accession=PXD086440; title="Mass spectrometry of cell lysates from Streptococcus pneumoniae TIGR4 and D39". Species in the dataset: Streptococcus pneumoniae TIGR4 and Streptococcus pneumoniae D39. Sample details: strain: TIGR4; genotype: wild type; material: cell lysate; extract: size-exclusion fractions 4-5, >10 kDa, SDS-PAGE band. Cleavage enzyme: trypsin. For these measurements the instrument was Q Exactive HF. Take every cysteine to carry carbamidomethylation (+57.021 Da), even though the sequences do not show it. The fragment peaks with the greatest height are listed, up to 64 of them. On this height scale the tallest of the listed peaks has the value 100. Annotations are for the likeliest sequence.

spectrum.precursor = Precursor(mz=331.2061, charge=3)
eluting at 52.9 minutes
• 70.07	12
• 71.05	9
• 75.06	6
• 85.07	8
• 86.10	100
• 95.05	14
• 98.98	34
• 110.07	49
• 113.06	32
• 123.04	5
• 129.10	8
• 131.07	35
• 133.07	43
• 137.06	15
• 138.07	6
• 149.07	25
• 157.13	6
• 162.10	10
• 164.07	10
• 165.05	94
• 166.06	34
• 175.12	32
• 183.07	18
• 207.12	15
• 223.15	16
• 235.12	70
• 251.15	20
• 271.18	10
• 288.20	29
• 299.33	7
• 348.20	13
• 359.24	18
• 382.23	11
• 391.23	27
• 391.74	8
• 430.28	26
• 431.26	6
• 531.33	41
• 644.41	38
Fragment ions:
immonium L/I: 86.10
internal PH: 235.12
immonium H: 110.07
y5: 531.33
y6: 644.41
y1: 175.12
y2: 288.20
y7^2: 391.23
y4: 430.28
internal HL: 251.15
y3: 359.24
internal HL-CO: 223.15
internal PH-CO: 207.12
b3: 348.20
immonium P: 70.07
y7-H2O^2: 382.23
y2-NH3: 271.18
y8-NH3^2: 431.26
Ranked matches:
* LPHLTAAIR | 99%
Error: -1.0 ppm
Taxon: Streptococcus pneumoniae
Measured neutral mass: 990.596 Da
Order not fixed by the main ion series: L1-P2